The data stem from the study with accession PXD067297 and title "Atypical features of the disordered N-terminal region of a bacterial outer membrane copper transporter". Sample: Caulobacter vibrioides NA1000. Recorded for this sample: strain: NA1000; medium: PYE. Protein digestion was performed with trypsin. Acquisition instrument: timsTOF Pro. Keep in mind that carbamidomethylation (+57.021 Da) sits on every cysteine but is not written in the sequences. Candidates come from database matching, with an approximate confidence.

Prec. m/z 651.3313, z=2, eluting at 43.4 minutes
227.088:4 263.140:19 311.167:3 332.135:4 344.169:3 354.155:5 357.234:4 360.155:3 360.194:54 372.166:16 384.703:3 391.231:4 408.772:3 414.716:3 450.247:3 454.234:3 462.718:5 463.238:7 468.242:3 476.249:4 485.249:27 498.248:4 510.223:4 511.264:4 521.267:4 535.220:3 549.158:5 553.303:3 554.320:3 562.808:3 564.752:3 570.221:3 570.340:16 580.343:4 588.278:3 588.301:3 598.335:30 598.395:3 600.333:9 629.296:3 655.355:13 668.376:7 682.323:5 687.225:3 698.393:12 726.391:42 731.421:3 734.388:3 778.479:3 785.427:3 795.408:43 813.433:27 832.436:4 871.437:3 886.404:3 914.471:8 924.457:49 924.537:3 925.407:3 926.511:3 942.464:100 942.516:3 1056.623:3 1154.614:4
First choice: HAYLLGASEPLM
Posterior probability: 99%
Molecular formula: C59H92N14O17S | Calculated monoisotopic mass: 1300.6486 Da | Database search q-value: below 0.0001 | Protein: Alanine--tRNA ligase (alaS, Q9A5C1) | Residues: 312-323 | Protein's organism: Caulobacter vibrioides | Cleavage: one end was not made by the enzyme | Stretches of unproven order: H1-Y3, S8-E9, L11-M12
Fragment assignments:
227.088 4 ?
263.140 19 y2
311.167 3 ?
332.135 4 ?
344.169 3 a3
354.155 5 b3-H2O
357.234 4 ?
360.155 3 ?
360.194 54 y3
372.166 16 b3
384.703 3 ?
391.231 4 ?
408.772 3 ?
414.716 3 ?
450.247 3 ?
454.234 3 ?
462.718 5 ?
463.238 7 ?
468.242 3 ?
476.249 4 ?
485.249 27 b4
498.248 4 ?
510.223 4 ?
511.264 4 ?
521.267 4 ?
535.220 3 ?
549.158 5 ?
553.303 3 ?
554.320 3 ?
562.808 3 ?
564.752 3 ?
570.221 3 ?
570.340 16 a5
580.343 4 ?
588.278 3 ?
588.301 3 ?
598.335 30 b5
598.395 3 ?
600.333 9 ?
629.296 3 y6-H2O
655.355 13 b6
668.376 7 ?
682.323 5 ?
687.225 3 ?
698.393 12 a7
726.391 42 b7
731.421 3 ?
734.388 3 ?
778.479 3 ?
785.427 3 ?
795.408 43 b8-H2O
813.433 27 ?
832.436 4 ?
871.437 3 ?
886.404 3 ?
914.471 8 a9
924.457 49 b9-H2O
924.537 3 ?
925.407 3 ?
926.511 3 ?
942.464 100 b9
942.516 3 ?
1056.623 3 ?
1154.614 4 ?